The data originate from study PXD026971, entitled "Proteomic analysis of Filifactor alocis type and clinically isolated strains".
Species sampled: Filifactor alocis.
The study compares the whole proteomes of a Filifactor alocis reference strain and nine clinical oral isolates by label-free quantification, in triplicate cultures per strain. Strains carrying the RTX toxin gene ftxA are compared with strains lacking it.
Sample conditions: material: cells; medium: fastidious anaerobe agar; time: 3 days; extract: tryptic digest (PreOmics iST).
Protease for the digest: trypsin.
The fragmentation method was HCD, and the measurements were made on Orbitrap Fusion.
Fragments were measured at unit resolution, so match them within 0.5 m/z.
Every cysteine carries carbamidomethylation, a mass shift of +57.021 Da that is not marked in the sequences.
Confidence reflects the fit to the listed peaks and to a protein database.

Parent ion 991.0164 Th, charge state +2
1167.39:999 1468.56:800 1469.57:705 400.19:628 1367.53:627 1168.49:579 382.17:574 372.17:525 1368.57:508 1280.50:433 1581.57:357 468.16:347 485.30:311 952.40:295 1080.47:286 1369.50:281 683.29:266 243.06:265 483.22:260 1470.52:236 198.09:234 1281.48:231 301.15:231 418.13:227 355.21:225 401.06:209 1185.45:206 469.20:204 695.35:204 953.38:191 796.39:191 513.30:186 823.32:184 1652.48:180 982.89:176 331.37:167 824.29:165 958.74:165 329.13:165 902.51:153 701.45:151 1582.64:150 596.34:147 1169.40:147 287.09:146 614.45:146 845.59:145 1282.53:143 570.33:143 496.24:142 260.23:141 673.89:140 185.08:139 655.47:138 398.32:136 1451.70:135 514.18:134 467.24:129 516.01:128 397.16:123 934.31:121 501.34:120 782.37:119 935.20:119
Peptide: GSALAITSISQEQYNSALK [0.99]
Molecular formula: C85H141N23O31
Theoretical neutral mass: 1980.0164 Da
Mass error: +0.9 ppm
Taxon: Filifactor alocis
Measured neutral mass: 1980.018 Da
Order not shown by the fragments: G1-L4, Y14-N15, S16-K19
Matched peaks:
198.09 b3-H2O
243.06 y2-NH3
301.15 a4
329.13 b4
372.17 a5
382.17 b5-H2O
400.19 b5
401.06 b5 13C
418.13 y4
513.30 b6
596.34 b7-H2O
683.29 b8-H2O
695.35 y6
796.39 b9-H2O
823.32 y7
934.31 y8-H2O
952.40 y8
953.38 y8 13C
1080.47 y9
1167.39 y10
1168.49 y10 13C
1280.50 y11
1281.48 y11 13C
1367.53 y12
1368.57 y12 13C
1468.56 y13
1469.57 y13 13C
1581.57 y14
1582.64 y14 13C